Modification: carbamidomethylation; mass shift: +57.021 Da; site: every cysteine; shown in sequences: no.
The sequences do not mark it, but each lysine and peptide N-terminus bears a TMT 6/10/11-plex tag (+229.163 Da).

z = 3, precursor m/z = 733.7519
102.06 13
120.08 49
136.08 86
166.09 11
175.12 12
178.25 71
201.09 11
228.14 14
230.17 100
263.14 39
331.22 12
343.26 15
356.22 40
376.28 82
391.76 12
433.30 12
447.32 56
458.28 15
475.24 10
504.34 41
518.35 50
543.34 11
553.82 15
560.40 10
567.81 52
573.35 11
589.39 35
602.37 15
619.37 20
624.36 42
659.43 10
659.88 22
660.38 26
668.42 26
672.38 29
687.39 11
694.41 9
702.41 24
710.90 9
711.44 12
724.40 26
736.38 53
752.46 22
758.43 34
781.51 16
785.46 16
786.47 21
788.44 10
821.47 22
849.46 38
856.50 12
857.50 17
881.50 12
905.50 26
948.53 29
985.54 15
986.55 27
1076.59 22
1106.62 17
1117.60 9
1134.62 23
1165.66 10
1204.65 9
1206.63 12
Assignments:
376.28 y1
447.32 y2
518.35 y3
589.39 y4
752.46 y5
881.50 y6
343.26 b1
711.44 b4
356.22 b4(2+)
1134.62 b7
567.81 b7(2+)
624.36 b8(2+)
659.88 b9(2+)
724.40 b10(2+)
694.41 b4-NH3
1117.60 b7-NH3
1106.62 a7
201.09 internal-AE
102.06 imm E
120.08 imm F
136.08 imm Y
230.17 whole tag
660.38 b9(2+) M+1
What it could be: {"IRPDFFELAEYAAAK": "confident, 99%"}
Theoretical neutral mass: 2198.2141 Da
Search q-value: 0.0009
From protein: Mycofactocin maturase MftC (Dhaf_3352, B8G2M0)
Residues: 96-110
Taxon: Desulfitobacterium hafniense
Measured neutral mass: 2198.234 Da
Cleavage: one end was not made by the enzyme

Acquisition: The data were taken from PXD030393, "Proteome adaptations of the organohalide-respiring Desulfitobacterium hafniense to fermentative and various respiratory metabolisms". The analysed material came from Desulfitobacterium hafniense DCB-2. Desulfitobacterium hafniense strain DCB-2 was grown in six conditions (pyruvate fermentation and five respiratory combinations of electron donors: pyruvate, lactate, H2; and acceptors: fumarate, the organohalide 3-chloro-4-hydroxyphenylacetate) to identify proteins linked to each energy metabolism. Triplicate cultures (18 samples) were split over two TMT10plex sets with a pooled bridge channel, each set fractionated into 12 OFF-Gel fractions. Experimental condition: strain: DCB-2; material: cells; extract: OFF-Gel peptide fraction; fraction: 01. The enzyme used for digestion was trypsin. The instrument in this experiment was Orbitrap Fusion Lumos; ions were fragmented by HCD.